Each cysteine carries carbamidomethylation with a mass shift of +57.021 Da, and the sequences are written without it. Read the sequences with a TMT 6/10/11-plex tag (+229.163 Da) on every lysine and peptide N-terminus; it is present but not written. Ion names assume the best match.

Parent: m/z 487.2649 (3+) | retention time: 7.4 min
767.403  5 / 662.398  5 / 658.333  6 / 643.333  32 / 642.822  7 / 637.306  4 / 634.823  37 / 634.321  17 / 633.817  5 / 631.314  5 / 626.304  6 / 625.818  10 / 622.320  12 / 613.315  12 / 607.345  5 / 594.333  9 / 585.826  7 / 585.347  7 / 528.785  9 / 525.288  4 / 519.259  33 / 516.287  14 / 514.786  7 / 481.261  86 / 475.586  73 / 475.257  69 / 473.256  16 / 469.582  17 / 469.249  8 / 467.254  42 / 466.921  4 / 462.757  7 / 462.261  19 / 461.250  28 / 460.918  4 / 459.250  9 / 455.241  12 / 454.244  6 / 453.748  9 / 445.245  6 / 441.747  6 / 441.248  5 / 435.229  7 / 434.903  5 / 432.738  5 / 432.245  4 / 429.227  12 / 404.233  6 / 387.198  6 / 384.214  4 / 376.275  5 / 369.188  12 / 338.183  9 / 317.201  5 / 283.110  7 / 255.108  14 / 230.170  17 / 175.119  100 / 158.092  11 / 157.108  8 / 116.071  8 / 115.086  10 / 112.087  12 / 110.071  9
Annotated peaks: y1 +R 175.119; y3 +PD 387.198; y8++ 528.785; b1 +S 317.201; b2 +S 404.233; b3 +D 519.259; b4++ +R 338.183; b6++ +LE 459.250; b8++ +RP 585.826; b9++ +D 643.333; y1-H2O 157.108; y1-NH3 158.092; y3-H2O 369.188; y4-H2O 525.288; y6-H2O++ 384.214; y7-H2O++ 462.261; y7-NH3++ 462.757; b4-NH3 658.333; b9-NH3++ 634.823; precursor-H2O+++ 481.261; Imm-R-NH3 112.087; whole tag 230.170
Peptide: SSDRLERPDR
Estimated confidence: near certain
Formula: C56[13C]4H103N20[15N]O21; Theoretical neutral mass: 1458.7742 Da; Error: -0.9 ppm; Explained intensity: 46%; Backbone bonds with an ion: 8 of 9; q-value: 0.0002; From protein: Eukaryotic translation initiation factor 4 gamma 1 (EIF4G1, A0A8V0Z8Y0); Taxon: Gallus gallus; Measured neutral mass: 1458.773 Da; Order not shown by the fragments: L5-E6

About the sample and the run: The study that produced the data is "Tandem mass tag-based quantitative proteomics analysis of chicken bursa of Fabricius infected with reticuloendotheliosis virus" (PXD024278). Organism: Gallus gallus. enzyme=trypsin. Measured on Q Exactive Plus (HCD).